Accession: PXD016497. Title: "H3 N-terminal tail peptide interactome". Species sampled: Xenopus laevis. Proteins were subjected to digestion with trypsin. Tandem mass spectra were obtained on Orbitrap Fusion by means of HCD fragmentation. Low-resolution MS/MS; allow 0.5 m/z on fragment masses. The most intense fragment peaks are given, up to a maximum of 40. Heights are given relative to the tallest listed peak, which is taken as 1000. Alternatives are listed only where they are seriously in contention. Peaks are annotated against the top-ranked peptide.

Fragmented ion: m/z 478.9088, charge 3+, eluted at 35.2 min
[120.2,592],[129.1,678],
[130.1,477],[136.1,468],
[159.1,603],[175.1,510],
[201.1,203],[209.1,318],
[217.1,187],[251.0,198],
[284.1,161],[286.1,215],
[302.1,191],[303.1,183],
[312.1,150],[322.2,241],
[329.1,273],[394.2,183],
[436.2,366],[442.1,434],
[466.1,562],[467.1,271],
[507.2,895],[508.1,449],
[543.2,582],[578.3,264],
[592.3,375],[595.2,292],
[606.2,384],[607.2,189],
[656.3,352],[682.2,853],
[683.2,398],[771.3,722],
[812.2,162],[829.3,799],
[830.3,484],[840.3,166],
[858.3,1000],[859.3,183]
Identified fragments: 120.2 = imm F | 136.1 = imm Y | 175.1 = y1+ | 209.1 = b2+ | 286.1 = y2-NH3+ | 303.1 = y2+ | 322.2 = b3+ | 436.2 = b4+ | 466.1 = y3+ | 507.2 = b5+ | 578.3 = y4-NH3+ or a6+ | 595.2 = y4+ | 606.2 = b6+ | 607.2 = b6+ M+1 | 682.2 = y5+ | 683.2 = y5+ M+1 | 829.3 = y6+ | 830.3 = y6+ M+1 | 840.3 = b8+
Sequence: AHLNAVFSEYQR
Confidence in the match: 0.99
Competing matches: none
Modifications: none | Monoisotopic mass: 1433.7052 Da | Error: -0.4 ppm | Matched intensity: 51% | Bond coverage: 10 of 11 | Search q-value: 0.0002 | Observed mass: 1433.705 Da | Residues whose order the peaks leave open: A1-H2